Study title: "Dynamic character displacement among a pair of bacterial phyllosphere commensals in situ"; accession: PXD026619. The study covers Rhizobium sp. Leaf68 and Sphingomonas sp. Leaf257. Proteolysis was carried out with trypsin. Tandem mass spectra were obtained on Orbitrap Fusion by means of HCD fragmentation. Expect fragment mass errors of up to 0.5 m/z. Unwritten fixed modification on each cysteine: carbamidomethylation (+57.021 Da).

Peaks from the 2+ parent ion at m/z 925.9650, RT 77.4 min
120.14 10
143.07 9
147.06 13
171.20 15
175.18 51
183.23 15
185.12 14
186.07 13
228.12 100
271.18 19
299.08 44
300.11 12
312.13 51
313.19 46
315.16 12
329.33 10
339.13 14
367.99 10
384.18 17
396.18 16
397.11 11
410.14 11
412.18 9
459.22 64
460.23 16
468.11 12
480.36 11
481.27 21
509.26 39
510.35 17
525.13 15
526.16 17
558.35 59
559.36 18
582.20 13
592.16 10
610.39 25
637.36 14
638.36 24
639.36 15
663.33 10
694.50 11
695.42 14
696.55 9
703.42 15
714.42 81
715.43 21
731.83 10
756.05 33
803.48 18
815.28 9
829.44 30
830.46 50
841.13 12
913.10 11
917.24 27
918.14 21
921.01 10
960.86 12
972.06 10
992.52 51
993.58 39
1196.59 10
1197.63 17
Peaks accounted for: 120.14 [immonium F]; 143.07 [a2]; 171.20 [b2]; 175.18 [y1]; 228.12 [b3]; 312.13 [y2]; 384.18 [a5]; 412.18 [b5]; 459.22 [y3]; 460.23 [y3 iso1]; 509.26 [b6-NH3]; 510.35 [b6-NH3 iso1]; 558.35 [y4]; 559.36 [y4 iso1]; 637.36 [b7-H2O]; 638.36 [b7-NH3]; 663.33 [y11 2+]; 695.42 [b8-NH3]; 714.42 [y6]; 715.43 [y6 iso1]; 756.05 [y13 2+]; 829.44 [y7]; 841.13 [y15 2+]; 917.24 [prec-H2O 2+]; 992.52 [y8]; 993.58 [y8 iso1]; 1196.59 [y10]
ID: IGGLANEGFYDGVVFHR
Certainty: 0.99
Mods: none | Molecular formula: C85H123N23O24 | Calculated mass: 1849.9111 Da | Precursor neutral mass: 1849.915 Da | Residues the ladder does not order: I1-G2, G8-F9, G12-V13